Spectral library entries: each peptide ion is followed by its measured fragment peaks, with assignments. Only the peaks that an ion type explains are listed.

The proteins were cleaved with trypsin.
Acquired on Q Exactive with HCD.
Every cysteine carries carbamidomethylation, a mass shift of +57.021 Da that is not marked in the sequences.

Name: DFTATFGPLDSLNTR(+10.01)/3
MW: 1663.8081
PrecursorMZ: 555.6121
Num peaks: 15
120.0813 100 imm(F)
127.0866 4 int. GP-28
155.0821 5 int. GP
173.1289 15 int. SL-28
185.1278 19 y1
201.1225 4 int. SL
229.1168 4 int. LD
235.1077 29 a2
286.1746 4 y2
302.1486 5 int. FGP
364.1471 4 b3
400.2177 13 y3
600.3337 18 y5
715.3592 29 y6
828.4429 6 y7
Confidence: 0.99

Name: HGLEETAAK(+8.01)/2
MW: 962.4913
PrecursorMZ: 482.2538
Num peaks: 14
102.0556 14 imm(E)
110.0719 100 imm(H)
137.1167 81 y1-18
155.1273 51 y1
167.0930 4 a2
195.0897 22 b2
226.1650 28 y2
290.1603 6 b3-18
437.2152 5 b4
649.2928 11 b6-18
667.3011 11 b6
738.3366 4 b7
769.4158 5 y7
826.4396 20 y8
Confidence: 0.99

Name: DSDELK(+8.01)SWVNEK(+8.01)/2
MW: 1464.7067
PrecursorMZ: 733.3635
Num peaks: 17
102.0557 30 imm(E)
137.1168 100 y1-18
155.1275 48 y1
175.0717 11 a2
185.0551 8 b2-18
203.0670 9 b2
266.1596 9 y2-18
284.1710 9 y2
300.0824 10 b3-18
318.0921 11 b3
381.1864 8 y3-17
398.2114 24 y3
429.1217 7 b4-18
447.1351 11 b4
497.2805 7 y4
770.3949 35 y6
906.4955 29 y7
Confidence: 0.99

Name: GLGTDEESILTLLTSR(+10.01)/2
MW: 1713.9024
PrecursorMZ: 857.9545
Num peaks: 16
102.0556 43 imm(E)
143.1182 96 a2
171.1131 88 b2
185.1279 68 y1
228.1347 45 b3
272.1596 42 y2
373.2079 33 y3
486.2947 44 y4
599.3748 46 y5
700.4249 66 y6
813.5151 94 y7
848.9507 100 p-18^2
926.6002 44 y8
1013.6253 89 y9
1142.6737 53 y10
1386.7279 49 y12
Confidence: 0.90

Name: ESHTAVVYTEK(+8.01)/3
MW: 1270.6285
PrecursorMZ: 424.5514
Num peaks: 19
102.0556 22 a1
110.0719 45 imm(H)
136.0761 81 imm(Y)
137.1169 100 y1-18
155.1273 58 y1
199.0720 8 b2-18
266.1596 40 y2-18
272.1605 12 int. TAV
284.1699 32 y2
336.1319 9 b3-18
385.2191 21 y3
437.1783 19 b4-18
508.2144 32 b5-18
526.2271 13 b5
530.2690 10 y4-18
548.2833 31 y4
607.2843 19 b6-18
625.2940 11 b6
647.3421 15 y5
Confidence: 0.99